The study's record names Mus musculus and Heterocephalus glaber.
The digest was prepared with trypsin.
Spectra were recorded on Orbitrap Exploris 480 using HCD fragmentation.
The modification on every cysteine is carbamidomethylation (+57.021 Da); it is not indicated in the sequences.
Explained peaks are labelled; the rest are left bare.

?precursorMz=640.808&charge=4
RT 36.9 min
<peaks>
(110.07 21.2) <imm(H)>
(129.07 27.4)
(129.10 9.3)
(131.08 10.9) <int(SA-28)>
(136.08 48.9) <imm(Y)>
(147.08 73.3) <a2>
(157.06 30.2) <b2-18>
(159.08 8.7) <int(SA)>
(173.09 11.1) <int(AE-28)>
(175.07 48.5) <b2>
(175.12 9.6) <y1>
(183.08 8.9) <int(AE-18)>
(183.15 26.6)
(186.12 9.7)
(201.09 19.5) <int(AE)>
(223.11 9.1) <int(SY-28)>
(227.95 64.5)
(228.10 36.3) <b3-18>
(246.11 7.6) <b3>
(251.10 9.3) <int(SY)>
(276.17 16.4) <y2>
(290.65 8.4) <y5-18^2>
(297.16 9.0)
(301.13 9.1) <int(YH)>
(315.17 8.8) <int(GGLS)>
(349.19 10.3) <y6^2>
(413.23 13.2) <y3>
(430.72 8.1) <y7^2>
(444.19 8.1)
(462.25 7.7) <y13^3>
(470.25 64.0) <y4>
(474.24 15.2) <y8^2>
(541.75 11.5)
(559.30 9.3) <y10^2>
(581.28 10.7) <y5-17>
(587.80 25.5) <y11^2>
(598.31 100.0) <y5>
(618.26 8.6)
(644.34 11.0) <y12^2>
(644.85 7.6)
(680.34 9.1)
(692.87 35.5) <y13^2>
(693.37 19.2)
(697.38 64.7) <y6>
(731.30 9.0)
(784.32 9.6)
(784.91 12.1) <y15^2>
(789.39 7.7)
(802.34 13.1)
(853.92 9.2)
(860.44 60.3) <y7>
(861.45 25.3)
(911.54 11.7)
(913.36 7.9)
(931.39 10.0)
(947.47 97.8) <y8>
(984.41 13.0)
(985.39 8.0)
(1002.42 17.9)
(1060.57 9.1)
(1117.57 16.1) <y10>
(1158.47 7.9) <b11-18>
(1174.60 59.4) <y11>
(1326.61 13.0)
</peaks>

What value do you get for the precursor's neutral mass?
2559.203 Da, calculated as (m/z − 1.00728) × 4.

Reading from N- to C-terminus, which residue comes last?
Arginine, R.

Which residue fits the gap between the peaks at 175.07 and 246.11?
The gap amounts to 71.04; the matching residue is alanine (A) at residue mass 71.04.

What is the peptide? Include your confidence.
SSAETEYHSPSPIGGLSYVQGHTR (high, 99%)

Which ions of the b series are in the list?
b2 and b3.